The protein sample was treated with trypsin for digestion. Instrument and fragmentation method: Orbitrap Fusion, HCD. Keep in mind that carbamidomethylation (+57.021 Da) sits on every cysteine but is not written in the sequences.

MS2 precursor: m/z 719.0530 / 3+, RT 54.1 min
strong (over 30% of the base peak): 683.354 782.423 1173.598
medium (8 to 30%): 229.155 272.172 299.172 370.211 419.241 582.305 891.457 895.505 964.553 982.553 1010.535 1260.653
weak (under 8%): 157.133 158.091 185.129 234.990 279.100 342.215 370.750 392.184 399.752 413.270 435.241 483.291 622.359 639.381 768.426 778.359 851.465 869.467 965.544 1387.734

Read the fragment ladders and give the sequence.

The precursor appears at m/z 719.0530 with charge 3+; its neutral mass is 2154.137 Da.

y series | from C-terminus | start H2O + H+ (19.018):
y2 272.172: +253.154 = tentatively P + R, order unknown
y3 419.241: +147.069 = F
y4 582.305: +163.064 = Y
y5 683.354: +101.049 = T
y6 782.423: +99.069 = V
y7 895.505: +113.082 = L/I
y8 1010.535: +115.030 = D
y9 1173.598: +163.063 = Y
y11 1387.734: +214.136 = tentatively L/I + T, order unknown
From the end of the y ladder to the whole peptide (MH+): 767.41 = residues left unassigned

Reading the b ions from the N-terminus, with a proton (1.007) as the start:
b2 185.129: +184.122 = tentatively A + L/I, order unknown
b3 299.172: +114.043 = N
b4 370.211: +71.039 = A
b5 483.291: +113.080 = L/I
b ion 639.381: +156.090 = tentatively R, or G + V, order unknown
b ion 768.426: +129.045 = E
b ion 869.467: +101.041 = T
b ion 982.553: +113.086 = L/I
b ion 1260.653: +278.100 = tentatively D + Y, or F + M, order unknown

These singly charged ions give only part of the sequence: (184.122 Da)NAL(156.090 Da)ETLYDLVTYF(253.154 Da). L = Leu or Ile.

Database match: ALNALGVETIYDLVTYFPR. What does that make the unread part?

- AL: calculated 184.121, observed 184.122
- GV: calculated 156.090, observed 156.090
- PR: calculated 253.154, observed 253.154
Whole peptide: calculated 2154.136 Da, measured 2154.137.

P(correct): 0.99
Marked peaks:
a2	157.133
y1-NH3	158.091
b2	185.129
y2	272.172
int YD	279.100
b3	299.172
a4	342.215
b4	370.211
int IYD	392.184
y3	419.241
b5	483.291
y4	582.305
b7-NH3	622.359
b7	639.381
y5	683.354
b8	768.426
y6	782.423
b9-H2O	851.465
b9	869.467
y7	895.505
b10-H2O	964.553
b10-NH3	965.544
b10	982.553
y8	1010.535
y9	1173.598
b12	1260.653
y11	1387.734